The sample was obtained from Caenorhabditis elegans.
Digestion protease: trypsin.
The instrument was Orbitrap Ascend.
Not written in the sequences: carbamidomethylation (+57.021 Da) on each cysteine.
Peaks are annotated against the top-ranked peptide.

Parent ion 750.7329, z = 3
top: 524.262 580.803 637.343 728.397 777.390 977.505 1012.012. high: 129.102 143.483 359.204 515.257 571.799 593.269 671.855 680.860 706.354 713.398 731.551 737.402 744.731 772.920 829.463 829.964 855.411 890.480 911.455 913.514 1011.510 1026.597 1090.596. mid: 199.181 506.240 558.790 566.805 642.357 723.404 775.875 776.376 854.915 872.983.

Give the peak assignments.
359.20 y3 +PSR
506.24 y4 +M[+15.9949]
593.27 y5 +S
706.35 y6 +L
777.39 y7 +A
890.48 y8 +L
977.51 y9 +S
1090.60 y10 +L
1012.01 y18 2+
524.26 b9 2+
580.80 b10 2+ +L
637.34 b11 2+ +L
680.86 b12 2+ +S
737.40 b13 2+ +L
772.92 b14 2+ +A
829.46 b15 2+ +L
872.98 b16 2+ +S
642.36 y6-CH4SO
713.40 y7-CH4SO
913.51 y9-CH4SO
1026.60 y10-CH4SO
515.26 b9-H2O 2+
571.80 b10-H2O 2+
671.86 b12-H2O 2+
728.40 b13-H2O 2+
744.73 p-H2O 3+
829.96 b15 2+ isotope

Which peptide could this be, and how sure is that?
1. KVHINGCHTLLSLALSM[+15.9949]PSR 99%

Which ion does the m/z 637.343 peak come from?
The m/z 637.343 peak is b11 2+, meaning the first 11 residues (KVHINGCHTLL), charge 2+.

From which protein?
Condensin complex subunit dpy-26 (dpy-26, G5EGE9), residues 1123 to 1142.